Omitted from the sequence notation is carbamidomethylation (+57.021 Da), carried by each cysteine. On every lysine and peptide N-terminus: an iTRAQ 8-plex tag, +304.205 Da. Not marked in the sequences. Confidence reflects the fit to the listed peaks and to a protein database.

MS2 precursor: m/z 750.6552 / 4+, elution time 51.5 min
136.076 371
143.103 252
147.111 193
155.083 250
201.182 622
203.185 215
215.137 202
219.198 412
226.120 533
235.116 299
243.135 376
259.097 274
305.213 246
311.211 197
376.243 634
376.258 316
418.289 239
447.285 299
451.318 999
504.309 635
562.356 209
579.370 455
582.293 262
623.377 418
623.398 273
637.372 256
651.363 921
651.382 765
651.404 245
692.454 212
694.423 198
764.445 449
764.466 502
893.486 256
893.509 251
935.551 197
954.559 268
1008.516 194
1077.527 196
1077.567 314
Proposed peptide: AAGFIEN[+0.9840]SFLELEPGAINELQK (confidence 0.45); or AAGFIEN[+0.9840]SFLELEPGALNELQK (confidence 0.45); or AAGFIENSFLELEPGAINELQK isolated at M+1 (confidence 0.05)
Observed mass: 2998.592 Da
Fragment ions (top candidate):
155.08 → int. PG
215.14 → int. IE-CO
226.12 → int. PGA
243.14 → int. IE
305.21 → tag ion
376.24 → b1
447.29 → b2
451.32 → y1
504.31 → b3
562.36 → y2-NH3
579.37 → y2
623.38 → a4
637.37 → y9(2+)
651.38 → b4
692.45 → y3
764.47 → b5
893.51 → b6
935.55 → y5
1008.52 → b7
1077.57 → b8-H2O

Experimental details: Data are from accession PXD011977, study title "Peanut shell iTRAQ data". Taxonomy: Arachis hypogaea. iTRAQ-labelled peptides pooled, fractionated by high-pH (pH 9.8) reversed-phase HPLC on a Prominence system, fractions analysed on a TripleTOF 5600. The sample: run type: fraction series; material: shell; extract: high-pH reversed-phase peptide fraction; itraq channels: mixed treatment conditions. The digest was prepared with trypsin. For these measurements the instrument was TripleTOF 5600.